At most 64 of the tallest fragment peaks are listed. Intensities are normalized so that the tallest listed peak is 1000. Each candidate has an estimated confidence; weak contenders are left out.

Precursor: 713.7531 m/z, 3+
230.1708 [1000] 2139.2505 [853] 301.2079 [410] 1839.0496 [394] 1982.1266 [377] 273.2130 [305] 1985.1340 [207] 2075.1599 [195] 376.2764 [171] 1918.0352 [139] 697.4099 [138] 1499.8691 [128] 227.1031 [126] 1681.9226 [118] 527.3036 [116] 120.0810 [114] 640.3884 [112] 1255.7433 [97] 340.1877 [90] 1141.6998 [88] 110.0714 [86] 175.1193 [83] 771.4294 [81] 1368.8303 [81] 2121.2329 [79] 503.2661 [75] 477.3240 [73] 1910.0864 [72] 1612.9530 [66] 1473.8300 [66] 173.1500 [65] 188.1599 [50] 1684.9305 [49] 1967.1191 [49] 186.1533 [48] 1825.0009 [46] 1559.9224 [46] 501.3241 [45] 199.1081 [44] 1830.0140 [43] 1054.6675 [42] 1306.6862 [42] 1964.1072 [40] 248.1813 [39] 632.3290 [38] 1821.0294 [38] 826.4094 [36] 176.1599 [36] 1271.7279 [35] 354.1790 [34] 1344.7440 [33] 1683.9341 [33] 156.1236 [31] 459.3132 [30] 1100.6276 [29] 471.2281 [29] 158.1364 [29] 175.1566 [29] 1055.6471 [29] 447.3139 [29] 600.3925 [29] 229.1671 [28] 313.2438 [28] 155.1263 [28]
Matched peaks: 376.2764 -> y1 +K[TMT6plex] | 477.3240 -> y2 +T | 697.4099 -> y4 +GY | 1054.6675 -> y5 +K[TMT6plex] | 1141.6998 -> y6 +S | 1255.7433 -> y7 +N | 1368.8303 -> y8 +L | 1612.9530 -> y10 +IM | 1839.0496 -> y12 +PE | 301.2079 -> b1 +[TMT6plex]-A | 527.3036 -> b3 +PE | 640.3884 -> b4 +I | 771.4294 -> b5 +M | 1499.8691 -> b10 | 459.3132 -> y2-H2O | 1821.0294 -> y12-H2O | 273.2130 -> a1 | 2139.2505 -> precursor | 340.1877 -> int(PEI) | 471.2281 -> int(PEIM) | 230.1708 -> whole tag
Sequence: [TMT6plex]-APEIMLNSK[TMT6plex]GYTK[TMT6plex] [0.99]
PTMs: a TMT 6/10/11-plex tag on the N-terminus, a TMT 6/10/11-plex tag on K9 and a TMT 6/10/11-plex tag on K13 | Molecular formula: C88[13C]12H166N19[15N]3O26S | Calculated monoisotopic mass: 2138.2378 Da | Share of listed intensity explained: 60% | Cleavages seen: 11 of 12 | Residues whose order the peaks leave open: P2-E3

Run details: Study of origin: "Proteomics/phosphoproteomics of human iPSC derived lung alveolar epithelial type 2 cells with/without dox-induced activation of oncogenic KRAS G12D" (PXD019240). Taxonomy: Homo sapiens. Experimental condition: strain: iPSC line with NKX2-1 GFP and SFTPC tdTomato reporters; material: iPSC-derived alveolar epithelial type 2 cells; genotype: doxycycline-inducible KRAS G12D in AAVS1; extract: whole proteome; tmt mix: doxycycline vs vehicle. Peptides were generated by digestion with trypsin. Acquired on Q Exactive HF-X. The peak lists were processed by MaxQuant, which moves fragments of known charge to their 1+ m/z.